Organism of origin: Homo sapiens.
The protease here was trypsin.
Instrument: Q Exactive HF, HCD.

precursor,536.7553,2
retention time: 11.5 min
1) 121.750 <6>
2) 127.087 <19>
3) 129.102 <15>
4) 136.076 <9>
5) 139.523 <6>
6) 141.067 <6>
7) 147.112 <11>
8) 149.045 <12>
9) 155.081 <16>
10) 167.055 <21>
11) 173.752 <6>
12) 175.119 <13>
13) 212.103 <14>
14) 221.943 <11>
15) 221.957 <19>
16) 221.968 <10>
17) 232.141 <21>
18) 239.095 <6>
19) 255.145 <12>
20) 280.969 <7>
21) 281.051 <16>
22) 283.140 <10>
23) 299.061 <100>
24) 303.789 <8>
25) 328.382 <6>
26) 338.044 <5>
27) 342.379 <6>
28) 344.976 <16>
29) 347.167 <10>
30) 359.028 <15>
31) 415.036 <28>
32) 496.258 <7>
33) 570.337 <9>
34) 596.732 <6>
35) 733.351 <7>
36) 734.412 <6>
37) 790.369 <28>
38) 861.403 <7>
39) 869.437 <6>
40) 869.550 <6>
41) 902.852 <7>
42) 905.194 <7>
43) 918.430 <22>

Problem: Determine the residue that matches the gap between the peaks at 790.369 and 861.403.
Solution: Difference 71.034, in line with alanine (A) (residue mass 71.037).

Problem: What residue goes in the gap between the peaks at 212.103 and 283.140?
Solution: That is a gap of 71.037, so it matches alanine (A) (residue mass 71.037).

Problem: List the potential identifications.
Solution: GPGAGSALDDGR (prob. 99%)

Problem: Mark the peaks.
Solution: 790.369: y_8, 918.430: y_10, 232.141: y_2, 127.087: a_2, 155.081: b_2, 212.103: b_3, 175.119: y_1, 255.145: a_4, 347.167: y_3, 283.140: b_4, 861.403: y_9, 733.351: y_7

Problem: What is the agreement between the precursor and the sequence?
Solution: Error in ppm: +1.4 (calculated m/z 536.7545).

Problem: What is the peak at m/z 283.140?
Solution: What appears at m/z 283.140 is b_4, namely the first 4 residues (GPGA), charge 1+.

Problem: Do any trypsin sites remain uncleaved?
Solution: Zero.

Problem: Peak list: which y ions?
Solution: y1, y2, y3, y7, y8, y9 and y10.